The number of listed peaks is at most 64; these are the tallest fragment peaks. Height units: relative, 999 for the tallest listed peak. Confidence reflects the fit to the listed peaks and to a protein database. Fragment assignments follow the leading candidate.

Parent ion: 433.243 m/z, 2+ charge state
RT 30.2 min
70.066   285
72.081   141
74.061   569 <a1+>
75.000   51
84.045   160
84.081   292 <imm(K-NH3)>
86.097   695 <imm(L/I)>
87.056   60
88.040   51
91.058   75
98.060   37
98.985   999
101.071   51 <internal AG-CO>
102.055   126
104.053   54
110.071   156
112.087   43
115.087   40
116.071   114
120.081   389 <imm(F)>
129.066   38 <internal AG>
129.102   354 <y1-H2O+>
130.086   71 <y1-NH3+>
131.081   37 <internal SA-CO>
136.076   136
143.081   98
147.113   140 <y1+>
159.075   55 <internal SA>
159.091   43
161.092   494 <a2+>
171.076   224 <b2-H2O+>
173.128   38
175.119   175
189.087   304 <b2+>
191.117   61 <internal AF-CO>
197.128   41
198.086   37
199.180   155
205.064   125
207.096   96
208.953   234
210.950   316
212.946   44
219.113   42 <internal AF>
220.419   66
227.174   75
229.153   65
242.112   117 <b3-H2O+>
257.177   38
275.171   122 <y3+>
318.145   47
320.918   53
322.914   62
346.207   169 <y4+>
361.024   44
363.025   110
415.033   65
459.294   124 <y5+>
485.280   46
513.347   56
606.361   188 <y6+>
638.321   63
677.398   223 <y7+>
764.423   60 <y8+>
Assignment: TSAFIAGAK
Match probability: 0.99
Mods: none
Calculated mass: 864.4705 Da
Matched intensity: 51%
Bonds covered: 7 of 8
From protein: Activating signal cointegrator 1 complex subunit 3 (ASCC3, Q8N3C0)
Order not fixed by the main ion series: G7-A8

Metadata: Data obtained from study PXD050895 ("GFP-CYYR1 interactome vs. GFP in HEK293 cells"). The sample was taken from Homo sapiens. Conditions of this sample: strain: HEK293; material: cell lysate; extract: GFP-Trap affinity pull-down. Cleavage enzyme: trypsin. Peptides were fragmented with HCD and the spectra were recorded on Q Exactive HF-X.